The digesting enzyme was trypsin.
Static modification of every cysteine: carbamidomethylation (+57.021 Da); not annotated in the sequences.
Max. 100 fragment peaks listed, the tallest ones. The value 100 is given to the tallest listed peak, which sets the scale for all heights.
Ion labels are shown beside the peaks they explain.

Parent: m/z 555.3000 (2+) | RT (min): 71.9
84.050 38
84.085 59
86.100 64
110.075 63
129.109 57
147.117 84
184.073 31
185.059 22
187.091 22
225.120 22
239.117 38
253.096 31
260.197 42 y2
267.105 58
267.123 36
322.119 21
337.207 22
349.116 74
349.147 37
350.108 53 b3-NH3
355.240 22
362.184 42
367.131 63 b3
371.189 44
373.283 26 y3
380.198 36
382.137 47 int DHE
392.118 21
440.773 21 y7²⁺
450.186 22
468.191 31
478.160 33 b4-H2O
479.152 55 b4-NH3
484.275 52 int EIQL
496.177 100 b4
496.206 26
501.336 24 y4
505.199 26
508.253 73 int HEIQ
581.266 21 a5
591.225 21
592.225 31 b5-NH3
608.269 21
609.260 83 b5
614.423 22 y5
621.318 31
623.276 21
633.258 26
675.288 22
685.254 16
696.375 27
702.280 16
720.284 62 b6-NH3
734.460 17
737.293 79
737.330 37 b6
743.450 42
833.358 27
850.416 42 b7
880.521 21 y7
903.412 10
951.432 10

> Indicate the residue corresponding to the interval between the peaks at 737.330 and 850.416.
Here the gap is 113.086, a match for leucine or isoleucine (L/I) with its residue mass of 113.084.

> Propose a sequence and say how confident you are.
NDHEIQLLK, probability 99%

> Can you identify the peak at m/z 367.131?
That's b3 at m/z 367.131, in other words the first 3 residues (NDH), charge 1+.

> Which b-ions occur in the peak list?
b3, b4, b5, b6 and b7.